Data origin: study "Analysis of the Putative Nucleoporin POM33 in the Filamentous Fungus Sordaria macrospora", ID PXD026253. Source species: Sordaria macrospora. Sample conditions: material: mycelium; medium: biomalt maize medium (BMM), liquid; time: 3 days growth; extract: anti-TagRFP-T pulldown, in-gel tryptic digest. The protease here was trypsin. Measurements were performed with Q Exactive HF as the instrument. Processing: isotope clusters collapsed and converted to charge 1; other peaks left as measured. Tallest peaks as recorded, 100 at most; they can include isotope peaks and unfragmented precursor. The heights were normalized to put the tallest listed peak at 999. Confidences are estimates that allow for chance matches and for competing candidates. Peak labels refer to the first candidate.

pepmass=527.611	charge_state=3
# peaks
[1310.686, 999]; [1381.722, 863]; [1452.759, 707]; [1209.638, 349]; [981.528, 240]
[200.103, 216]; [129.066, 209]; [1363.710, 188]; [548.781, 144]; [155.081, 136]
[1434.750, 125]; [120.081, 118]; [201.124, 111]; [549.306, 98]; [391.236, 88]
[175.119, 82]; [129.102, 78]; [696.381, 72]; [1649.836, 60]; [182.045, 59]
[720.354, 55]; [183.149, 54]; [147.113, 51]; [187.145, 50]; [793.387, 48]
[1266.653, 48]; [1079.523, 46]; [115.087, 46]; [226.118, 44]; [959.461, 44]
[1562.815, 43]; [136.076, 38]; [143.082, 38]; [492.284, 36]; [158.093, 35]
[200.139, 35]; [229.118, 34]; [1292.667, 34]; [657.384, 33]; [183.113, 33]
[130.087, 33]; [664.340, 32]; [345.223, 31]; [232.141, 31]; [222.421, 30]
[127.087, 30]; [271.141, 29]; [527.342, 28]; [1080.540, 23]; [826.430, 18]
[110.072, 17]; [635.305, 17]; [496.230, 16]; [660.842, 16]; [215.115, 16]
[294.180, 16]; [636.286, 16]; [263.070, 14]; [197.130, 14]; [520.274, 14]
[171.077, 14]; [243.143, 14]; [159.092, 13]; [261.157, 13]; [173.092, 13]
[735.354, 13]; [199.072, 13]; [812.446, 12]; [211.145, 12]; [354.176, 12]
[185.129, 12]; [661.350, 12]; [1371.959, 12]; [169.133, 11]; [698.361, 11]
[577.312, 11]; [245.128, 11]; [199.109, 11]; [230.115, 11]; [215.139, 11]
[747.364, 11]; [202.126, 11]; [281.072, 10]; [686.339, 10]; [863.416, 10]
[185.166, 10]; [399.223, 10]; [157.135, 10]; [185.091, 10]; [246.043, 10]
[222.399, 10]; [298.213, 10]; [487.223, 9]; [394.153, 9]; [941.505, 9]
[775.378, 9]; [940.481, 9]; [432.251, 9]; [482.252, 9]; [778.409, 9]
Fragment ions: int AA-CO at 115.09; imm. F at 120.08; b2 at 129.07; int AA at 143.08; int AT-H2O at 155.08; y1-NH3 at 158.09; int AT at 173.09; y1 at 175.12; int TI-CO at 187.15; int TI-H2O at 197.13; b3 at 200.10; int ID-CO at 201.12; int ID-CO isotope at 202.13; y2-NH3 at 215.12; int TI at 215.14; int ID at 229.12; y2 at 232.14; a4 at 243.14; b4 at 271.14; y3 at 345.22; b5-H2O at 354.18; y9++ at 548.78; y6 at 696.38; y8 at 981.53; y9-NH3 at 1079.52; y10 at 1209.64; y11-H2O at 1292.67; y11 at 1310.69; y12-H2O at 1363.71; y12 at 1381.72; y13-H2O at 1434.75; y13 at 1452.76
Proposed peptides: {"GAAATIDREFGFIGR": "99%"}
Bonds covered: 10 of 14
Protein: Fatty acid desaturase domain-containing protein (SMACR_03650, A0A8S8ZWD9)
Organism: Sordaria macrospora
Observed mass: 1579.811 Da